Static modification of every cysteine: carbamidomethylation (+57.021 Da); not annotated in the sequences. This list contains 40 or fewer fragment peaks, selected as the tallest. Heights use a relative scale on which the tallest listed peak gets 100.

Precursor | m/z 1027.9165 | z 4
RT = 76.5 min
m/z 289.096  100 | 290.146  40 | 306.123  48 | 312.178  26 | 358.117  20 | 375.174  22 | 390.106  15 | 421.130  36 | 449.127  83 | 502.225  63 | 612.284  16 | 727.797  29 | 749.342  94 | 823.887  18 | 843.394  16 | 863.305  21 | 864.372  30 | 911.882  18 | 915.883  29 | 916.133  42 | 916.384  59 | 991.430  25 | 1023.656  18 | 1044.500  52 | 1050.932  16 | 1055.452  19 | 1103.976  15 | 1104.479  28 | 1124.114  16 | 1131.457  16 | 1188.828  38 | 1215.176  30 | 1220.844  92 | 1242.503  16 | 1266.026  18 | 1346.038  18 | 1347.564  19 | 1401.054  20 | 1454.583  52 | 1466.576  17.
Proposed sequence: CGACPPGYSGNGIQCTDVDECKEVPDACFN(+0.98)HNGEHR
P(correct): 90%
Formula: C165H246N52O62S5
Theoretical neutral mass: 4107.6299 Da
Mass error: +1.7 ppm
Bonds covered: 8 of 35
Protein: Thrombospondin-1 (THBS1, P07996)
Species: Homo sapiens
Fragment ions:
b3 289.10
y2 312.18
y6(2+) 375.17
a4 421.13
b4 449.13
internal PPGYS 502.23
y5 612.28
y12(2+) 727.80
y6 749.34
y7 864.37
prec-NH3(4+) 1023.66
y32(3+) 1220.84
y10 1242.50
y23-NH3(2+) 1401.05
y12 1454.58

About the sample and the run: The sample was taken from Homo sapiens. Experimental condition: material: peripheral blood mononuclear cell nuclear extract; treatment: none (nuclear proteome); extract: nuclear extract, FASP digest; method: label-free, SAX fractionation; fraction: SAX pH 3. Protease: trypsin. Tandem mass spectra were obtained by HCD.